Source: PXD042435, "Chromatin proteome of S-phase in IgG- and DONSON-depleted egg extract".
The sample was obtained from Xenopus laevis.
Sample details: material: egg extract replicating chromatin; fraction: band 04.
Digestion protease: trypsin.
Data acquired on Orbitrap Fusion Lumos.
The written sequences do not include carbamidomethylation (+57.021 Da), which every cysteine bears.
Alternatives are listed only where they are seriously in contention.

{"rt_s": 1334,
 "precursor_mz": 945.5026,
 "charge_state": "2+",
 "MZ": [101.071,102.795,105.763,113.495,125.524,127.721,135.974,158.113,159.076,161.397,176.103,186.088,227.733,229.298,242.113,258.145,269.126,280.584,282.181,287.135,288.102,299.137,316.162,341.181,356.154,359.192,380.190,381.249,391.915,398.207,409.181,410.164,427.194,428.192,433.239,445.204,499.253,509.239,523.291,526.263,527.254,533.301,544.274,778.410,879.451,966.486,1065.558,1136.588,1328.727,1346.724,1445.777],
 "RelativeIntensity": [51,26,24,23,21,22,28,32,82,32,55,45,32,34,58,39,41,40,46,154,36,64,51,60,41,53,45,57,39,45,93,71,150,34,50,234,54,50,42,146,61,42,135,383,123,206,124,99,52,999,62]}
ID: TGQSAVPLAVSTPSATQFK (99%)
PTMs: none; Molecular formula: C83H136N22O28; Calculated mass: 1888.9894 Da; Mass error: +0.6 ppm; Share of listed intensity explained: 75%; Backbone bonds with an ion: 10 of 18; Precursor neutral mass: 1888.991 Da
Peak annotations: y4+ = 523.291, y7+ = 778.410, y8+ = 879.451, y9+ = 966.486, y10+ = 1065.558, y11+ = 1136.588, y13+ = 1346.724, y14+ = 1445.777, b2+ = 159.076, b3+ = 287.135, b5+ = 445.204, b6+ = 544.274, y13-H2O+ = 1328.727, b3-H2O+ = 269.126, b4-H2O+ = 356.154, b5-H2O+ = 427.194, b6-H2O+ = 526.263, b6-NH3+ = 527.254, int GQ = 186.088, int SAV = 258.145, int PLA = 282.181, int AVST = 359.192, int AVPL = 381.249, Imm-Q = 101.071